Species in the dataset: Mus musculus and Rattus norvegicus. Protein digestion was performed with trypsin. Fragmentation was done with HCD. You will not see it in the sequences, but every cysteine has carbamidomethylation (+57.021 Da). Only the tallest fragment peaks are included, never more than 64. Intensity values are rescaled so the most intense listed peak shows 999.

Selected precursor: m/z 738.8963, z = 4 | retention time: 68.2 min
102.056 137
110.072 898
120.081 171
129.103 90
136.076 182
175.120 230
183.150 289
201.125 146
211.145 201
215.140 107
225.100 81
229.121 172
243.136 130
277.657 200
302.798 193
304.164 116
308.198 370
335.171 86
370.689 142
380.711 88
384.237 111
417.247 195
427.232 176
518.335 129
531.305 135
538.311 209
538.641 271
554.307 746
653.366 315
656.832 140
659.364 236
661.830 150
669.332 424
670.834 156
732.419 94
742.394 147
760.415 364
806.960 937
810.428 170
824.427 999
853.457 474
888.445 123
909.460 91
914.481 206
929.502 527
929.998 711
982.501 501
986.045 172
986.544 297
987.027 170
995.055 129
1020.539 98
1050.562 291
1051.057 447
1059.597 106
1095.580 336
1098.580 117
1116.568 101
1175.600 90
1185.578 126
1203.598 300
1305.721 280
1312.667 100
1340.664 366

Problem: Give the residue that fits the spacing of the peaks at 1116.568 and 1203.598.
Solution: Spacing 87.030 -> serine (S), residue mass 87.032.

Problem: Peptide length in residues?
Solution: Length: 26 residues.

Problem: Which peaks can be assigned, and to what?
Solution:
imm(E): 102.056
imm(H): 110.072
imm(F): 120.081
y1: 175.120
internal PI-28: 183.150
internal PI: 211.145
internal LE-28: 215.140
internal SH: 225.100
internal LE: 243.136
y4^2: 277.657
y2: 304.164
internal PPI: 308.198
y5^2: 335.171
y6^2: 370.689
b6^2: 380.711
b3: 384.237
y3: 417.247
y7^2: 427.232
internal PPIPI: 518.335
b4: 531.305
y14^3: 538.311
y14^3+i: 538.641
y4: 554.307
y11^2: 653.366
b5: 659.364
b12-18^2: 661.830
y5: 669.332
b12^2: 670.834
a6: 732.419
b6: 760.415
y14^2: 806.960
b15^2: 824.427
y7: 853.457
b8: 914.481
b17^2: 929.502
b17^2+i: 929.998
y8: 982.501
b18^2: 986.045
b18^2+i: 986.544
b19^2: 1050.562
b19^2+i: 1051.057
y9: 1095.580
b10: 1116.568
a11: 1175.600
b11: 1203.598
y11: 1305.721
a12: 1312.667
b12: 1340.664

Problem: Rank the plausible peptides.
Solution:
1. RLNFQTPGMASHPPIPILELADHIER | 0.99

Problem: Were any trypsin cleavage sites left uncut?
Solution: Yes: after R1 (1 in all).

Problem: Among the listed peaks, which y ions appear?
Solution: y1, y2, y3, y4, y5, y6, y7, y8, y9, y11 and y14.